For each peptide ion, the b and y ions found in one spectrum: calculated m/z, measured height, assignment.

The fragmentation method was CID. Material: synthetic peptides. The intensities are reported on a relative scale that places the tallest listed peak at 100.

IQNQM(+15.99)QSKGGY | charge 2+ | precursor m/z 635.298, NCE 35
239.103   3.00 y2
242.150   33.01 b2
296.124   10.00 y3
356.193   8.00 b3
424.219   29.00 y4
484.251   18.01 b4
487.740   7.00 b8++
511.251   39.99 y5
514.727   16.00 y9++
516.251   18.01 b9++
544.761   58.01 b10++
578.756   13.00 y10++
759.345   18.01 b6
786.345   18.01 y7
846.377   10.00 b7
914.404   6.00 y8
974.472   23.00 b8
1028.447   100.00 y9
1031.494   2.00 b9
1088.515   6.00 b10

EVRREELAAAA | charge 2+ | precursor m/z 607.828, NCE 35
335.685   3.00 b5++
385.219   2.00 b3
400.206   13.00 b6++
416.250   1.00 y5
456.749   5.00 b7++
492.267   9.00 b8++
493.773   3.00 y9++
527.786   15.00 b9++
541.320   5.00 b4
543.307   100.00 y10++
545.293   3.00 y6
563.304   34.01 b10++
670.363   2.00 b5
799.406   1.00 b6
830.437   3.00 y8

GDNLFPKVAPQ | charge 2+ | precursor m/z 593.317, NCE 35
244.129   36.01 y2
287.099   5.00 b3
315.166   5.00 y3
393.729   2.00 y7++
400.183   15.00 b4
471.756   1.00 b9++
507.293   3.00 y9++
520.282   9.00 b10++
542.330   4.00 y5
547.251   50.98 b5
639.382   100.00 y6
644.304   2.00 b6
786.451   40.99 y7
871.467   5.00 b8
899.535   2.00 y8
942.504   50.98 b9
1039.557   5.00 b10

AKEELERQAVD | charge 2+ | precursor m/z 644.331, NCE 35
200.139   3.00 b2
233.113   1.00 y2
329.182   2.00 b3
428.730   1.00 b7++
458.225   3.00 b4
492.759   5.00 b8++
528.278   20.00 b9++
571.309   5.00 b5
577.812   100.00 b10++
588.310   9.00 y5
608.812   5.00 y10++
700.351   4.00 b6
717.353   6.00 y6
830.437   7.00 y7
856.452   5.00 b7
959.479   6.00 y8
984.511   3.00 b8
1055.548   6.00 b9
1088.522   13.00 y9

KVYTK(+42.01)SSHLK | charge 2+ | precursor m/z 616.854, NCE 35
228.171   11.00 b2
260.197   12.00 y2
286.164   6.00 y5++
331.697   3.00 b5++
371.216   2.00 y6++
375.213   5.00 b6++
391.234   9.00 b3
397.256   6.00 y3
418.729   8.00 b7++
421.740   10.00 y7++
484.288   7.00 y4
487.259   62.01 b8++
492.282   9.00 b4
503.272   18.99 y8++
543.801   66.99 b9++
552.806   79.98 y9++
571.320   34.01 y5
662.387   10.00 b5
741.425   18.99 y6
749.419   2.00 b6
836.451   9.00 b7
842.473   37.01 y7
973.510   27.00 b8
1005.536   100.00 y8
1086.594   52.98 b9
1104.605   39.99 y9

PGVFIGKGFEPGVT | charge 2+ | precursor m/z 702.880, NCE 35
254.150   12.00 b3
373.208   43.99 y4
401.218   14.00 b4
502.251   4.00 y5
514.302   24.00 b5
565.306   4.00 b11++
571.324   6.00 b6
576.308   1.00 y11++
593.816   12.00 b12++
625.843   2.00 y12++
643.351   100.00 b13++
649.319   2.00 y6
654.353   2.00 y13++
756.440   2.00 b8
834.436   3.00 y8
891.457   27.00 y9
903.509   13.00 b9
1004.541   10.00 y10
1032.551   83.01 b10
1151.609   9.00 y11
1186.625   3.00 b12
1285.694   2.00 b13

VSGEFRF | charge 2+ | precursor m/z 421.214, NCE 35
166.086   18.01 y1
187.108   36.01 b2
244.129   2.00 b3
322.187   4.00 y2
328.164   4.00 y5++
338.674   8.00 b6++
371.680   5.00 y6++
373.172   12.00 b4
469.256   21.00 y3
520.240   1.00 b5
598.298   5.00 y4
655.320   100.00 y5
676.341   12.00 b6
742.352   34.01 y6

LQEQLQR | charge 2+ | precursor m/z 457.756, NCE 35
175.119   13.00 y1
242.150   37.99 b2
272.664   2.00 y4++
303.178   16.00 y2
371.193   9.00 b3
401.214   13.00 y6++
416.262   10.00 y3
499.251   4.00 b4
544.320   16.00 y4
612.335   10.00 b5
673.363   100.00 y5
740.394   7.00 b6
801.421   2.00 y6

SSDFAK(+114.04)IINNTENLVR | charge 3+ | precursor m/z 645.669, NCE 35
251.161   2.00 y4++
274.187   10.00 y2
290.098   11.00 b3
315.682   4.00 y5++
366.206   4.00 y6++
375.674   5.00 b6++
387.271   11.00 y3
423.227   5.00 y7++
432.217   7.00 b7++
437.167   18.01 b4
480.249   37.01 y8++
488.759   12.00 b8++
501.314   30.00 y4
508.204   27.00 b5
536.791   47.00 y9++
545.780   17.00 b9++
593.333   45.00 y10++
602.801   39.99 b10++
630.357   72.02 y5
653.325   3.00 b11++
714.402   43.99 y11++
717.847   20.00 b12++
731.405   27.00 y6
750.342   100.00 b6
774.868   12.00 b13++
823.455   43.99 y13++
831.410   11.00 b14++
845.448   37.99 y7
863.426   34.01 b7
880.968   85.99 y14++
924.484   9.00 y15++
959.490   39.99 y8
976.510   22.00 b8
1072.575   4.00 y9
1090.553   3.00 b9
1204.596   4.00 b10

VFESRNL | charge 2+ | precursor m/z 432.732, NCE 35
247.144   36.01 b2
376.187   8.00 b3
383.198   6.00 y6++
402.246   3.00 y3
463.219   1.00 b4
489.278   21.00 y4
618.321   100.00 y5
619.320   24.00 b5
765.389   9.00 y6

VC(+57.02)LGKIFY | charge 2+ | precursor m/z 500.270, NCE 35
182.081   50.98 y1
260.106   37.01 b2
285.668   2.00 y4++
329.150   13.00 y2
336.199   4.00 b6++
370.721   2.00 y6++
373.190   21.00 b3
409.733   43.99 b7++
430.212   4.00 b4
442.234   7.00 y3
450.736   33.01 y7++
558.307   7.00 b5
570.329   1.00 y4
627.350   43.99 y5
671.391   18.01 b6
740.434   100.00 y6
818.459   91.99 b7
900.465   5.00 y7

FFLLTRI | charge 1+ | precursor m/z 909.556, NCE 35
288.203   2.00 y2
295.144   18.01 b2
389.251   5.00 y3
408.228   28.00 b3
502.335   8.00 y4
521.312   7.00 b4
615.419   3.00 y5
622.360   8.00 b5
762.487   6.00 y6
778.461   100.00 b6

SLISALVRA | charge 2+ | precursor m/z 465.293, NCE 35
201.123   21.00 b2
246.156   14.00 y2
314.207   17.00 b3
345.224   20.00 y3
365.235   18.99 y7++
401.239   6.00 b4
420.769   100.00 b8++
421.777   1.00 y8++
458.309   20.00 y4
472.277   3.00 b5
529.346   10.00 y5
585.361   11.00 b6
616.378   39.99 y6
684.429   10.00 b7
729.462   32.01 y7

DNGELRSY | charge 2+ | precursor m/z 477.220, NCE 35
182.081   32.57 y1
230.077   32.57 b2
269.113   39.53 y2
269.653   6.98 y4++
287.099   6.98 b3
362.685   6.98 y6++
386.683   23.25 b7++
416.141   25.59 b4
419.706   20.94 y7++
425.214   62.79 y3
529.225   11.63 b5
538.298   100.00 y4
667.341   16.28 y5
685.326   27.91 b6
724.362   76.76 y6
772.358   25.59 b7